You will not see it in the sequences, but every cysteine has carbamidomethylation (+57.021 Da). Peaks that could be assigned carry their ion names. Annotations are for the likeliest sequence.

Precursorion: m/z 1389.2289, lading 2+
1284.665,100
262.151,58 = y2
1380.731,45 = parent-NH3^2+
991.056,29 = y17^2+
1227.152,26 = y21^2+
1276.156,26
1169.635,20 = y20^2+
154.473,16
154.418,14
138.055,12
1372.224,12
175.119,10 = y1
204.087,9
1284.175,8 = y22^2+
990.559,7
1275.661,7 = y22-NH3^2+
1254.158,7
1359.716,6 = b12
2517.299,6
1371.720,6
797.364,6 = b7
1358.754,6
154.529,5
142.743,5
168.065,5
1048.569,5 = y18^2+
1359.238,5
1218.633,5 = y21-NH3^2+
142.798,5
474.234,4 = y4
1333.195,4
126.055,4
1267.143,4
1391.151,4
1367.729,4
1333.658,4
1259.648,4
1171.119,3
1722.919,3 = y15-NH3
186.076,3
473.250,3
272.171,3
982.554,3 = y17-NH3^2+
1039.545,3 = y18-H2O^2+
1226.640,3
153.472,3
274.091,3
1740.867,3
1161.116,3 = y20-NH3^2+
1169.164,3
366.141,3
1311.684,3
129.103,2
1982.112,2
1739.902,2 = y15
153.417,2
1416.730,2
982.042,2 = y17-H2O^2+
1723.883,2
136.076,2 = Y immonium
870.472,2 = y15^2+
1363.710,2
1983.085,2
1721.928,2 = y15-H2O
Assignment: LPNDLEDLKGYTSLSLFLQRPN[Deamidated]SR, probability 90%
Modifications: deamidation on N22 | Formula: C123H197N33O40 | Monoisotopic mass: 2776.4396 Da | Mass error: +1.3 ppm | Intensity explained: 44% | Bonds covered: 10 of 23 | From protein: Laminin subunit alpha-3 (LAMA3, Q16787) | Residues: 2403-2426

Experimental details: The sample originates from Homo sapiens. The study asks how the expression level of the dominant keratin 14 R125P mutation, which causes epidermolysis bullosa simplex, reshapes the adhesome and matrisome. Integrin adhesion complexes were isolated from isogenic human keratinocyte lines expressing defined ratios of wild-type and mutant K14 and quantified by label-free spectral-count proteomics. The protein sample was treated with trypsin for digestion. Acquisition was done on Q Exactive HF.